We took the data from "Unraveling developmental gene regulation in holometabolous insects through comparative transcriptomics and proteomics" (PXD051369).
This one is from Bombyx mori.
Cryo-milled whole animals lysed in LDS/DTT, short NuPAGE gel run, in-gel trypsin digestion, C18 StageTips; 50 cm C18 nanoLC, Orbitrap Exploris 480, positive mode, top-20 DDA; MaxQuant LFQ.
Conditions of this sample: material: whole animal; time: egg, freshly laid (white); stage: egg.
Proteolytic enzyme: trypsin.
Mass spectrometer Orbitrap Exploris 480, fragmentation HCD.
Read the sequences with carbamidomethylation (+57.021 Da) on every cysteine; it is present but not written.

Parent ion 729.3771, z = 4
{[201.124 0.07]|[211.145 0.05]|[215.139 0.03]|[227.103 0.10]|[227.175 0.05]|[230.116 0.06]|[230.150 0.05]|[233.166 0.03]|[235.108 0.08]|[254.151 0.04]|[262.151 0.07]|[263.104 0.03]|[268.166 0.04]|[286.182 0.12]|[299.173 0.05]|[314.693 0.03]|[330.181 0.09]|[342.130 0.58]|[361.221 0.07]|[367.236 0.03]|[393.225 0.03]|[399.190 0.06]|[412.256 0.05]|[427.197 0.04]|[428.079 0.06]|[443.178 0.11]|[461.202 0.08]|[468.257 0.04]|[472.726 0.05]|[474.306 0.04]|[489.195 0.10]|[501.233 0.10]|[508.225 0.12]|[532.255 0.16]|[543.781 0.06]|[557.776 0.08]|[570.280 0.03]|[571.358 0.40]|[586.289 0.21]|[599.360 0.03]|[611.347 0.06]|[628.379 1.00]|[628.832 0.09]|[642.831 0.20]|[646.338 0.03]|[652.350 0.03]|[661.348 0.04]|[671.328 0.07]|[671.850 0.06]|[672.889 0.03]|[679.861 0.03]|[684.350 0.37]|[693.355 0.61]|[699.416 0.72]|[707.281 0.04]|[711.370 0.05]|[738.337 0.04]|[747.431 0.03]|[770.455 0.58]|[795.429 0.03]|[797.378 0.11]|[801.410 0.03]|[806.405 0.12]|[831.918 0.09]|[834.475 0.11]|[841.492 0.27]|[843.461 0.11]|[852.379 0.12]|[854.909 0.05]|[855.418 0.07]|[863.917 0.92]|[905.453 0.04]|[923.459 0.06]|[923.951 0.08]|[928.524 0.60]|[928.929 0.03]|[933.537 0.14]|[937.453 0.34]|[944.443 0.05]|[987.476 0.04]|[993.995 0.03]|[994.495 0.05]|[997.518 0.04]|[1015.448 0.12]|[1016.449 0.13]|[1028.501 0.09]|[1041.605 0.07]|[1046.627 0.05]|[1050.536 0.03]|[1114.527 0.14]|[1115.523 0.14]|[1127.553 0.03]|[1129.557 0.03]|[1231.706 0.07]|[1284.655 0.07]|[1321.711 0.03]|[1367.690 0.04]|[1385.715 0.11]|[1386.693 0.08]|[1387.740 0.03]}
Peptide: RLM[Oxidation]DQHFGLGLTPEDFLSAAAGPLVSR (confident)
Theoretical neutral mass: 2913.4807 Da
Share of listed intensity explained: 74%
Cleavages seen: 20 of 26
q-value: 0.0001
Protein match: Heat shock protein hsp 19.9 (Hsp19.9, Q5R1P7)
Position in protein: 17-43
Stretches of unproven order: R1-D4, Q5-H6, P13-E14, S26-R27
Labelled peaks:
  201.124 int(LS)
  211.145 int(PL)
  215.139 int(LT)
  227.103 int(PE)
  230.116 int(SAA)
  235.108 int(DF-CO)
  262.151 y_2
  263.104 int(DF)
  268.166 int(GPL)
  286.182 y_5²⁺
  314.693 y_6²⁺
  342.130 int(PED)
  361.221 y_3
  367.236 int(GPLV)
  399.190 b_6²⁺
  443.178 int(TPED)
  468.257 b_4-CH4SO
  472.726 b_7²⁺
  474.306 y_4
  501.233 b_8²⁺
  532.255 b_4
  557.776 b_9²⁺
  571.358 y_5
  586.289 b_10²⁺
  611.347 y_6-NH3
  628.379 y_6
  642.831 b_11²⁺
  652.350 y_13²⁺
  684.350 b_12-H2O²⁺
  693.355 b_12²⁺
  699.416 y_7
  770.455 y_8
  797.378 b_6
  806.405 b_14²⁺
  841.492 y_9
  854.909 b_15-H2O²⁺
  855.418 b_15-H2O²⁺+i
  863.917 b_15²⁺
  928.524 y_10
  928.929 b_16-NH3²⁺
  937.453 b_16²⁺
  944.443 b_7
  993.995 b_17²⁺
  994.495 b_17²⁺+i
  1028.501 b_18-H2O²⁺
  1041.605 y_11
  1284.655 b_11
  1321.711 b_12-CH4SO
  1367.690 b_12-H2O
  1385.715 b_12
Another precursor seems to contribute: LIGQIVSSITASLR/2 at m/z 729.44, with b_2 227.175, b_4 412.256, y_8 834.475, y_9 933.537, y_10 1046.627, y_12 1231.706